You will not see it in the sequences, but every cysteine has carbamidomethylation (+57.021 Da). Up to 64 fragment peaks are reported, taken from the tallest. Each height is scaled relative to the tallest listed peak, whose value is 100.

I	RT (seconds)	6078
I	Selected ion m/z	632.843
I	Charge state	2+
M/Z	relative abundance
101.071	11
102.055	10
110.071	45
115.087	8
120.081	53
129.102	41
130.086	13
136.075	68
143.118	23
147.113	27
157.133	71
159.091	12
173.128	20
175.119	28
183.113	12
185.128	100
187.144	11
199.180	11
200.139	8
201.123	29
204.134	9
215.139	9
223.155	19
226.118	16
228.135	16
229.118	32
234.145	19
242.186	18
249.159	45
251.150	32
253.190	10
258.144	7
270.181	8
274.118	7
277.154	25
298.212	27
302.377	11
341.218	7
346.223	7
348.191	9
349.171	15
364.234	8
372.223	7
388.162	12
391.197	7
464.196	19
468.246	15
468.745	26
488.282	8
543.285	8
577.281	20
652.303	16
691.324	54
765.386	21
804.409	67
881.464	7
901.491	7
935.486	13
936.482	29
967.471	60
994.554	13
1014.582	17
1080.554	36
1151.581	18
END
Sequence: LALYLNLDDSK (prob. 99%)
Molecular formula: C57H93N13O19
Backbone bonds with an ion: 10 of 10
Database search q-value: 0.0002
Neutral mass: 1263.671 Da
Residues the ladder does not order: none
Matched peaks: y1 +K at 147.113; y2 +S at 234.145; y3 +D at 349.171; y4 +D at 464.196; y5 +L at 577.281; y6 +N at 691.324; y7 +L at 804.409; y8 +Y at 967.471; y9 +L at 1080.554; y10 +A at 1151.581; b2 +LA at 185.128; b3 +L at 298.212; y1-H2O at 129.102; y1-NH3 at 130.086; a2 at 157.133; int(LN-CO) at 200.139; int(LD-CO) at 201.123; int(LN) at 228.135; int(LD) at 229.118; int(LY-CO) at 249.159; int(LY) at 277.154; int(LNL) at 341.218; int(ALY) at 348.191; int(YLN) at 391.197; imm Y at 136.075

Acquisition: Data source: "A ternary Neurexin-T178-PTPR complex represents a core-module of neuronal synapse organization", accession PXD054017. Organisms in this study: Mus musculus and Rattus norvegicus. Experimental condition: material: brain membrane fraction; treatment: none (input membranes); method: Q Exactive HF-X, HCD top25. Protease: trypsin. Peptides were fragmented with HCD.